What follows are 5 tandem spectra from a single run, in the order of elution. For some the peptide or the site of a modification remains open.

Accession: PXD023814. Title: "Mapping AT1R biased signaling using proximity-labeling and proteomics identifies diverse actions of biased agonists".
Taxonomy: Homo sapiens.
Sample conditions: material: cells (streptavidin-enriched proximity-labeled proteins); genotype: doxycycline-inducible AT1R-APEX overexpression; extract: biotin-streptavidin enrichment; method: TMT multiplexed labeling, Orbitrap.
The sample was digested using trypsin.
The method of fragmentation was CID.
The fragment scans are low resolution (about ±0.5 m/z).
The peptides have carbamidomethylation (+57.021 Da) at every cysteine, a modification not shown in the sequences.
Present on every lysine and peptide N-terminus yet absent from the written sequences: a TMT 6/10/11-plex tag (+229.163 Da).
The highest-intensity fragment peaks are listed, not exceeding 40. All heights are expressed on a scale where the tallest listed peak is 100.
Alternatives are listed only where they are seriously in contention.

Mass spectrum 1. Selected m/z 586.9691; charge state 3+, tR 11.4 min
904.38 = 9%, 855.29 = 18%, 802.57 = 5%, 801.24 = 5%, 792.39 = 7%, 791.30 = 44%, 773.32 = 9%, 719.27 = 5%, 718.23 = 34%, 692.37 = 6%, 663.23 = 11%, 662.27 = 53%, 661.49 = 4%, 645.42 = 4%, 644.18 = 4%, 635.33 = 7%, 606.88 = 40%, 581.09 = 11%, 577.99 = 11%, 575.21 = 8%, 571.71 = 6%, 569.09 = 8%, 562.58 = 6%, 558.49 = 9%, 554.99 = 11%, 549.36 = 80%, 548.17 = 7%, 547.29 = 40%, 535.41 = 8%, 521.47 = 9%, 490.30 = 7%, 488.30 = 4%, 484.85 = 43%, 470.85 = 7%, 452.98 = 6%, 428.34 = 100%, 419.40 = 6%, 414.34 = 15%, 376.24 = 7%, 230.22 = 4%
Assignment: EETEHLEN(deam)GNK
Probability correct: 99%
Chemical formula: C68[13C]8H121N17[15N]2O28
Explained intensity: 81%
Cleavages seen: 8 of 10
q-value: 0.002
Organism: Homo sapiens
Interpreted peaks: {"376.24": "y1", "428.34": "b5 2+", "484.85": "b6 2+", "488.30": "b2", "490.30": "y2", "521.47": "y7 2+", "547.29": "y3", "548.17": "y3 iso1", "549.36": "b7 2+", "581.09": "precursor-H2O 3+", "606.88": "b8 2+", "635.33": "b9 2+", "644.18": "y4-H2O", "662.27": "y4", "663.23": "y4 iso1", "718.23": "b4", "719.27": "b4 iso1", "773.32": "y5-H2O", "791.30": "y5", "792.39": "y5 iso1", "855.29": "b5", "904.38": "y6"}

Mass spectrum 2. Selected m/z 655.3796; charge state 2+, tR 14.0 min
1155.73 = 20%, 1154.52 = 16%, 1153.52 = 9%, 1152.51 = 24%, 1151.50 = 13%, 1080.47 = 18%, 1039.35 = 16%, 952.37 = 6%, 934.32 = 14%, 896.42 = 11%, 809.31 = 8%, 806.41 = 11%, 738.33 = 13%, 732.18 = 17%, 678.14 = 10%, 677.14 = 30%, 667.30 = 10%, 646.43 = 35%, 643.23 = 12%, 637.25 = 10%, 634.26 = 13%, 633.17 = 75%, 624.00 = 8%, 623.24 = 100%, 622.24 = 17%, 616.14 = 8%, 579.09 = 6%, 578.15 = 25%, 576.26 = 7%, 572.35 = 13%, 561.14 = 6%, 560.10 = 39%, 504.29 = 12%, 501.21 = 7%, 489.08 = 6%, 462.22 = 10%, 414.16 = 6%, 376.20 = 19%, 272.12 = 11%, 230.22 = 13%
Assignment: PSSAAYQK
Probability correct: 99%
Chemical formula: C53[13C]8H98N12[15N]2O17
Explained intensity: 24%
Cleavages seen: 6 of 7
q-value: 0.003
Organism: Homo sapiens
Interpreted peaks: {"376.20": "y1", "414.16": "b2", "501.21": "b3", "504.29": "y2", "572.35": "b4", "643.23": "b5", "646.43": "precursor-H2O 2+", "667.30": "y3", "738.33": "y4", "806.41": "b6", "809.31": "y5", "896.42": "y6", "934.32": "b7"}

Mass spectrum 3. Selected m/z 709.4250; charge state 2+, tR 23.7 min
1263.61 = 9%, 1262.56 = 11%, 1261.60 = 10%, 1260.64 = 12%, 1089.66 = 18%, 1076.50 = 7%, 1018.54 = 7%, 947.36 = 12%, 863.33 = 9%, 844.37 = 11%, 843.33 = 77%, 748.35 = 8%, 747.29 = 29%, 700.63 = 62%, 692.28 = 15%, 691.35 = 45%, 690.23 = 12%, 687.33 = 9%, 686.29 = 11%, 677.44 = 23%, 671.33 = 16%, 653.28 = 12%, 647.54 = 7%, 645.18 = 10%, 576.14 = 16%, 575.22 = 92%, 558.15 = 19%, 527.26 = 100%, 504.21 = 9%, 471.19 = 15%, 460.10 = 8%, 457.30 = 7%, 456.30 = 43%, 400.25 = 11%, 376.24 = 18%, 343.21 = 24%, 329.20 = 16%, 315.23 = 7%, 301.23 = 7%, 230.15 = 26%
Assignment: VAASIGN(deam)AQK
Probability correct: 99%
Chemical formula: C56[13C]8H110N14[15N]2O19
Explained intensity: 54%
Cleavages seen: 9 of 9
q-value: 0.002
Organism: Homo sapiens
Interpreted peaks: {"301.23": "a1", "329.20": "b1", "376.24": "y1", "400.25": "b2", "471.19": "b3", "504.21": "y2", "558.15": "b4", "575.22": "y3", "576.14": "y3 iso1", "653.28": "b5-H2O", "671.33": "b5", "690.23": "y4", "700.63": "precursor-H2O 2+", "747.29": "y5", "748.35": "y5 iso1", "843.33": "b7", "844.37": "b7 iso1", "947.36": "y7", "1018.54": "y8", "1089.66": "y9"}

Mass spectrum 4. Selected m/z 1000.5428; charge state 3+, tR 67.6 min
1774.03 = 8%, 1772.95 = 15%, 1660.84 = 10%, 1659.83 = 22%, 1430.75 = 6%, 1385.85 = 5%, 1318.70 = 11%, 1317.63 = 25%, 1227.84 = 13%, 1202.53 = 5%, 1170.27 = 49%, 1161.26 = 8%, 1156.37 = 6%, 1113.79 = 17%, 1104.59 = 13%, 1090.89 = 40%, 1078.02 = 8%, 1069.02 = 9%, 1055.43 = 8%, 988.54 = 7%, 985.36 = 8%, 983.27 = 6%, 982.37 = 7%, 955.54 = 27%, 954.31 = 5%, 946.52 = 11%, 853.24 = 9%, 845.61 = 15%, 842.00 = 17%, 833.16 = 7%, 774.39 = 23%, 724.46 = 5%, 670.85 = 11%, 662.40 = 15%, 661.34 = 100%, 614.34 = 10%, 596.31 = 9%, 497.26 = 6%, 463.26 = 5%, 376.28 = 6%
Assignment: PGIVQETTFDLGGDIHSGTALPTSK
Probability correct: 99%
Chemical formula: C127[13C]8H217N31[15N]2O43
Explained intensity: 94%
Cleavages seen: 17 of 24
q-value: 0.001
Organism: Homo sapiens
Interpreted peaks: {"376.28": "y1", "463.26": "y2", "497.26": "b3", "596.31": "b4", "614.34": "y10 2+", "661.34": "y4", "662.40": "y4 iso1", "670.85": "y11 2+", "724.46": "b5", "774.39": "y5", "833.16": "y15-H2O 2+", "842.00": "y15 2+", "845.61": "y6", "853.24": "b6", "946.52": "y7", "954.31": "b7", "955.54": "b16 2+", "985.36": "y8-H2O", "1055.43": "b8", "1069.02": "b19-H2O 2+", "1078.02": "b19 2+", "1090.89": "y9", "1104.59": "b20-H2O 2+", "1113.79": "b20 2+", "1161.26": "b21-H2O 2+", "1170.27": "b21 2+", "1227.84": "y10", "1317.63": "b10", "1318.70": "b10 iso1", "1430.75": "b11", "1659.83": "b14", "1660.84": "b14 iso1", "1772.95": "b15", "1774.03": "b15 iso1"}

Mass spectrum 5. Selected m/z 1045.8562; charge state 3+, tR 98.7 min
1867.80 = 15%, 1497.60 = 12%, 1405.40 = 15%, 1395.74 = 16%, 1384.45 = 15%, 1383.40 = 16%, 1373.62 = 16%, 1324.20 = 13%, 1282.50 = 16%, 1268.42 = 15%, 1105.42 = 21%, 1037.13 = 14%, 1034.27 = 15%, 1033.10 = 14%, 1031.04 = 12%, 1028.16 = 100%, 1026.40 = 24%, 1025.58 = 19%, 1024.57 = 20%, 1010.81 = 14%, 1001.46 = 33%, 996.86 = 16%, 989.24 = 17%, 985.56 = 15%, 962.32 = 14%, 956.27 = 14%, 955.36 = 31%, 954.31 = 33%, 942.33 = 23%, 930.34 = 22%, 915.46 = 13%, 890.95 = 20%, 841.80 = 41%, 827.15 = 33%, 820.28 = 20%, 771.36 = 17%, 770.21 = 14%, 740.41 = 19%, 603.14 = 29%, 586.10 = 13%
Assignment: VEQIAAIAQELN(deam)ELDYYDSHNVNTR
Probability correct: 65%
Close rivals: VEQIAAIAQELNELDYYDSHNVNTR with an M+1 precursor (20%); VEQIAAIAQ(deam)ELNELDYYDSHNVNTR (5%)
Organism: Homo sapiens
Interpreted peaks (top candidate): {"586.10": "b3 or y5-NH3", "603.14": "y5", "740.41": "y6", "770.21": "b5", "820.28": "b13 2+", "827.15": "y7", "942.33": "y8", "954.31": "b7", "1105.42": "y9", "1268.42": "y10", "1282.50": "b10", "1324.20": "b21 2+", "1373.62": "b22 2+", "1383.40": "y11", "1384.45": "y11 iso1", "1395.74": "b11", "1867.80": "b15"}